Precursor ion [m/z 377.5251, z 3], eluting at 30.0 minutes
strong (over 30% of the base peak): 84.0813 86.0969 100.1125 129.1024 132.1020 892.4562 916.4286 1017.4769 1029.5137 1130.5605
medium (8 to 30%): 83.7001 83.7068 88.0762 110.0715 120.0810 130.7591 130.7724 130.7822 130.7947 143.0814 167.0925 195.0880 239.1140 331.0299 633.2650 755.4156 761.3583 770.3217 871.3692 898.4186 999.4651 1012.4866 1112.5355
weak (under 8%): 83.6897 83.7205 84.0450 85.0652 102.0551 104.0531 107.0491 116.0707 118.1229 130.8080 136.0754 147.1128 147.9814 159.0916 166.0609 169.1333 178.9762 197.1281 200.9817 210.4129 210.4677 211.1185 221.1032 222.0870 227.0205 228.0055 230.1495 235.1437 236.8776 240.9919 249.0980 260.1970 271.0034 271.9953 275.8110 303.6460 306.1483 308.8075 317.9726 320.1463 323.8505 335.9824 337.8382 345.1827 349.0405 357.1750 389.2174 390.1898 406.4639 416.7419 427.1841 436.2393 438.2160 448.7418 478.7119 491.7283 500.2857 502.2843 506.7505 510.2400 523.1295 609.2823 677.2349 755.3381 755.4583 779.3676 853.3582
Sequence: THDREMTKL
How sure: almost certain
Close rivals: none found
Modified residues: none | Formula: C46H79N15O16S | Precursor error: -1.3 ppm | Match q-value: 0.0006 | Protein: KN motif and ankyrin repeat domain-containing protein 1 (KANK1, Q14678) | Residues: 480-488 | Protein's organism: Homo sapiens | Precursor neutral mass: 1129.553 Da | Order not shown by the fragments: none
Fragment annotation: 84.05: immonium E-18; 84.08: immonium K-17; 86.10: immonium L/I; 102.06: immonium E; 104.05: immonium M; 110.07: immonium H; 132.10: y1; 211.12: a2; 221.10: b2-18; 239.11: b2; 260.20: y2; 320.15: b5^2; 389.22: y6^2; 427.18: b7-18^2; 438.22: y7-17^2; 491.73: b8-17^2; 506.75: y8-17^2; 510.24: b4; 770.32: b6; 853.36: b7-18; 871.37: b7; 892.46: y7; 999.47: b8; 1012.49: y8-17; 1029.51: y8; 1130.56: precursor

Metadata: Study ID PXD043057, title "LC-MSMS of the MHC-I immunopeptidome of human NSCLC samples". Sample species: Homo sapiens. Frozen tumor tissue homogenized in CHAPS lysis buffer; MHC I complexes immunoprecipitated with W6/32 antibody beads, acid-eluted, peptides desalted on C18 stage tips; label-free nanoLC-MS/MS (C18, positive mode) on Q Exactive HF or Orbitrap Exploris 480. The sample: material: lung tumor tissue; clinical group: non-small cell lung carcinoma; extract: MHC class I immunoprecipitation (W6/32), eluted peptides. The workflow contained no protease digestion step.